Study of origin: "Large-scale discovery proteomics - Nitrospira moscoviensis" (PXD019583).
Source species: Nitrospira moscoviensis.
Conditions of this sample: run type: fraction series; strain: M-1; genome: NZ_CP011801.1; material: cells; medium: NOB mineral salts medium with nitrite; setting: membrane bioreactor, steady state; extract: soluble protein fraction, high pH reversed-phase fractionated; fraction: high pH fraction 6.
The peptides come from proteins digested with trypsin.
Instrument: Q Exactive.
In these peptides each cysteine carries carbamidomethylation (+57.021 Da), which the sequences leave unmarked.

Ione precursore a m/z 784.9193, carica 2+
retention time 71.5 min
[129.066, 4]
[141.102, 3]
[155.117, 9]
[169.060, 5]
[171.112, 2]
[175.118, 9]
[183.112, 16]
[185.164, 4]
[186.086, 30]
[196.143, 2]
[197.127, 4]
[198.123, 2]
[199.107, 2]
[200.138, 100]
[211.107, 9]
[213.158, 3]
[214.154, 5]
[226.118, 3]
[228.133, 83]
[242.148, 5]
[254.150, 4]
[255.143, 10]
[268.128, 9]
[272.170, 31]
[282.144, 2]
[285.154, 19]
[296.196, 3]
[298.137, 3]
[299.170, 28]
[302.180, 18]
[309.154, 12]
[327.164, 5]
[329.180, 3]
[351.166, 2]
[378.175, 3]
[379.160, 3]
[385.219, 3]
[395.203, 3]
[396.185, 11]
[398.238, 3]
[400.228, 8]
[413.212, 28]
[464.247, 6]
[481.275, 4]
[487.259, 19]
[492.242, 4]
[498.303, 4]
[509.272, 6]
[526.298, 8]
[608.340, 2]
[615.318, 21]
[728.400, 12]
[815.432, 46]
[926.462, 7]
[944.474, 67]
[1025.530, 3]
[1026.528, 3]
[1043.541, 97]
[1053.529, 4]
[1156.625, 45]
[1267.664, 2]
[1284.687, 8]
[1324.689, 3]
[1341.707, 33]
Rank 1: NLGQIVESLQSQPR, probability 99%
Modifications: none | Molecular formula: C66H113N21O23 | Calculated mass: 1567.8318 Da | Precursor mass error: -5.0 ppm | Cleavages seen: 12 of 13 | Protein: Putative NiFe hydrogenase large subunit (NITMOv2_1640, A0A088NAA0) | Position in protein: 94-107 | Observed mass: 1567.824 Da | Stretches of unproven order: N1-L2
Interpreted peaks:
[129.066, 4] [unknown]
[141.102, 3] [unknown]
[155.117, 9] [unknown]
[169.060, 5] [unknown]
[171.112, 2] [internal-LG]
[175.118, 9] [y1]
[183.112, 16] [unknown]
[185.164, 4] [internal-IV-CO]
[186.086, 30] [internal-GQ]
[196.143, 2] [unknown]
[197.127, 4] [unknown]
[198.123, 2] [internal-QP-CO]
[199.107, 2] [unknown]
[200.138, 100] [a2]
[211.107, 9] [b2-NH3]
[213.158, 3] [internal-IV]
[214.154, 5] [internal-QI-CO]
[226.118, 3] [internal-QP]
[228.133, 83] [b2]
[242.148, 5] [internal-QI]
[254.150, 4] [unknown]
[255.143, 10] [y2-NH3]
[268.128, 9] [b3-NH3]
[272.170, 31] [y2]
[282.144, 2] [unknown]
[285.154, 19] [b3]
[296.196, 3] [unknown]
[298.137, 3] [unknown]
[299.170, 28] [internal-LGQ]
[302.180, 18] [unknown]
[309.154, 12] [unknown]
[327.164, 5] [unknown]
[329.180, 3] [internal-SLQ]
[351.166, 2] [unknown]
[378.175, 3] [unknown]
[379.160, 3] [unknown]
[385.219, 3] [a4]
[395.203, 3] [b4-H2O]
[396.185, 11] [b4-NH3]
[398.238, 3] [internal-GQIV]
[400.228, 8] [y3]
[413.212, 28] [b4]
[464.247, 6] [unknown]
[481.275, 4] [unknown]
[487.259, 19] [y4]
[492.242, 4] [unknown]
[498.303, 4] [a5]
[509.272, 6] [b5-NH3]
[526.298, 8] [b5]
[608.340, 2] [b6-NH3]
[615.318, 21] [y5]
[728.400, 12] [y6]
[815.432, 46] [y7]
[926.462, 7] [y8-H2O]
[944.474, 67] [y8]
[1025.530, 3] [y9-H2O]
[1026.528, 3] [y9-H2O 13C]
[1043.541, 97] [y9]
[1053.529, 4] [unknown]
[1156.625, 45] [y10]
[1267.664, 2] [y11-NH3]
[1284.687, 8] [y11]
[1324.689, 3] [y12-NH3]
[1341.707, 33] [y12]